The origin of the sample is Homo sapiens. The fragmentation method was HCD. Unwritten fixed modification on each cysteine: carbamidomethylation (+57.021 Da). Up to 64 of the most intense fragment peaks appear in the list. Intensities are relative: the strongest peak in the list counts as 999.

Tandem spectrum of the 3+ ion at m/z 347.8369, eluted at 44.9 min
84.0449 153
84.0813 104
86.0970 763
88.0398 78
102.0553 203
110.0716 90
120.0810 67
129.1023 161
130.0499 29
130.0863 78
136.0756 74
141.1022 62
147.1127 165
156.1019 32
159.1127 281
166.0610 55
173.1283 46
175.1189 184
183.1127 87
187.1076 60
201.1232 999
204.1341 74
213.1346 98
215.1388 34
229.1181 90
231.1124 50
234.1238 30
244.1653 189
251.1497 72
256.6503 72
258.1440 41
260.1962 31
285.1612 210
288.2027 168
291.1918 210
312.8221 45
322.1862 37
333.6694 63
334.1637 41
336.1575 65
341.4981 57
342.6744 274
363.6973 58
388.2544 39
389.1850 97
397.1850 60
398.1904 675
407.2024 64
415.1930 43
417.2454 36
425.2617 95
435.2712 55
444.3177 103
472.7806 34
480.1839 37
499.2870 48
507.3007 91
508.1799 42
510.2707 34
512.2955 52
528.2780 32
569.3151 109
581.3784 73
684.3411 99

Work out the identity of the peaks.
Imm-E-18	84.0449
Imm-L/I	86.0970
a1	88.0398
Imm-E	102.0553
Imm-H	110.0716
y1	175.1189
a2	201.1232
y3^2+	213.1346
b2	229.1181
internal-HI	251.1497
y4^2+	256.6503
y5^2+	285.1612
y2	288.2027
y6-18^2+	333.6694
y6-17^2+	334.1637
y6^2+	342.6744
y7-18^2+	398.1904
y3	425.2617
y4	512.2955
y5	569.3151
y6	684.3411

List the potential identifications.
{"DLEN[Deamidated]GSHIR": "almost certain"}

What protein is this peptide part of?
DNA replication licensing factor MCM3 (MCM3, P25205), residues 328 to 336.